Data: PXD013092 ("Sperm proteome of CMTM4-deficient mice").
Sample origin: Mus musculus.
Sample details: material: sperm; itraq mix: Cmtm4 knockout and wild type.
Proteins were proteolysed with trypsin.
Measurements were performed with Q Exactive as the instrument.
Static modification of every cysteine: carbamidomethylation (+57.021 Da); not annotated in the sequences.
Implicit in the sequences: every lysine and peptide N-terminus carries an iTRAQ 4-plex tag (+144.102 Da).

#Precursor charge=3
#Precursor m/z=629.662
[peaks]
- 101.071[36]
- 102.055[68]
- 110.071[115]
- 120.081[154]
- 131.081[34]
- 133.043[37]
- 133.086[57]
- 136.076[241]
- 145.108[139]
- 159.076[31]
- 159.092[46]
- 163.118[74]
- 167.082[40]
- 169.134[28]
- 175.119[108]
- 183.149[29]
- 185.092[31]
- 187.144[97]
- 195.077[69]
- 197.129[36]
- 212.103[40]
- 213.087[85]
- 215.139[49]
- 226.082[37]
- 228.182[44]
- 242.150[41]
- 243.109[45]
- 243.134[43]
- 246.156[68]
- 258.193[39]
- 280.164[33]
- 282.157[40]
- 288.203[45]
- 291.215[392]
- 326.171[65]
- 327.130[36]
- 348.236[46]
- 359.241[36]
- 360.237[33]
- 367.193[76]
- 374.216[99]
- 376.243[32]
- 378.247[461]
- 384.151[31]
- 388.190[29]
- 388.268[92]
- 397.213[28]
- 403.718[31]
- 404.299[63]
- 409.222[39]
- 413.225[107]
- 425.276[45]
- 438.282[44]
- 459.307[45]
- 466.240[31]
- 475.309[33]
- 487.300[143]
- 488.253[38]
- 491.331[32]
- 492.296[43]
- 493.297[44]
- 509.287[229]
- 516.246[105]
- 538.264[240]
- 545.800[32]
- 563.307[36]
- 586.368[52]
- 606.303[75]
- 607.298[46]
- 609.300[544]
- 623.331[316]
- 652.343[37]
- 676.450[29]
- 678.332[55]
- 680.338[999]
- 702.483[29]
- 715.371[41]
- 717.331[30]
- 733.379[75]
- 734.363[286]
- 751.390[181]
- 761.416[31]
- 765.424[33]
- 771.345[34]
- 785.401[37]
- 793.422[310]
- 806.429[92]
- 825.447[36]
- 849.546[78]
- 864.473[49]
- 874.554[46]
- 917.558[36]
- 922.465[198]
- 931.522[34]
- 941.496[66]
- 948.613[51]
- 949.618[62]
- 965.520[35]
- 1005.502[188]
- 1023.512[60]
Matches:
1. TYEAALETIQNMSK | 99%
Explained intensity: 62%
Cleavages seen: 13 of 13
From protein: 26S proteasome non-ATPase regulatory subunit 11 (Psmd11, Q8BG32)
Organism: Mus musculus
Identified fragments: 101.07 [imm(Q)], 102.06 [imm(E)], 136.08 [imm(Y)], 145.11 [tag ion], 187.14 [internal-TI-CO], 197.13 [internal-TI-H2O], 215.14 [internal-TI], 242.15 [internal-IQ], 243.11 [internal-QN], 243.13 [internal-LE], 246.16 [b1], 291.22 [y1], 360.24 [y2-H2O], 367.19 [y5-H2O^2], 378.25 [y2], 409.22 [b2], 509.29 [y3], 538.26 [b3], 606.30 [y4-NH3], 609.30 [b4], 623.33 [y4], 652.34 [a5], 680.34 [b5], 733.38 [y5-H2O], 734.36 [y5-NH3], 751.39 [y5], 765.42 [a6], 793.42 [b6], 864.47 [y6], 922.47 [b7], 965.52 [y7], 1005.50 [b8-H2O], 1023.51 [b8]